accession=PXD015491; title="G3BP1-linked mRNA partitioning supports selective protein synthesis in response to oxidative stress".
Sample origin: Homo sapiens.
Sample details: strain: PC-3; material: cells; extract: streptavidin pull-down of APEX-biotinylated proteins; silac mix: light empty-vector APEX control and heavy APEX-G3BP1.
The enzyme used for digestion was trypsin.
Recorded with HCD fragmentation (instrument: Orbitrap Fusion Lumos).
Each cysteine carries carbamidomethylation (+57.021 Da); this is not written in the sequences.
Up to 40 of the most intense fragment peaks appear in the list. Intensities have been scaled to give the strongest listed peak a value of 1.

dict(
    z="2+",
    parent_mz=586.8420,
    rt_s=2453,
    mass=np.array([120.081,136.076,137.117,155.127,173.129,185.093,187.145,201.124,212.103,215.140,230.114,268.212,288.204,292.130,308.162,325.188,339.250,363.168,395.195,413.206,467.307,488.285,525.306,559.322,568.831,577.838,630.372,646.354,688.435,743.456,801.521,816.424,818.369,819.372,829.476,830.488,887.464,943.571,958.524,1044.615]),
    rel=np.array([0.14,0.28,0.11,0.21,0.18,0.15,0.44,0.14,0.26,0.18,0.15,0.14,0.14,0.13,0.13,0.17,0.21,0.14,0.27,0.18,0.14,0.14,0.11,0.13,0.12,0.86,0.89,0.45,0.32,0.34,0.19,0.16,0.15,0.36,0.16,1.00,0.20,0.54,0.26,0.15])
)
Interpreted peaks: immonium Y at 136.076, y1-H2O at 137.117, y1 at 155.127, internal LS-CO at 173.129, internal TL-CO at 187.145, internal LS at 201.124, b2-H2O at 212.103, internal TL at 215.140, b2 at 230.114, y2 at 268.212, internal YQ at 292.130, b3-H2O at 325.188, y3 at 339.250, internal YQA at 363.168, b4-NH3 at 413.206, y4 at 467.307, b5-H2O at 525.306, prec-H2O²⁺ at 577.838, y5 at 630.372, y6 at 743.456, b7-H2O at 816.424, y7 at 830.488, b8-H2O at 887.464, y8 at 943.571, y9 at 1044.615
ID: QTLSIYQALK(+8.01)
Chance of being right: 99%
Monoisotopic mass: 1171.6692 Da
Cleavages seen: 9 of 9
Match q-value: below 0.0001
Protein: Plectin (PLEC, Q15149)
Residues: 3839-3848
Organism: Homo sapiens
Stretches of unproven order: none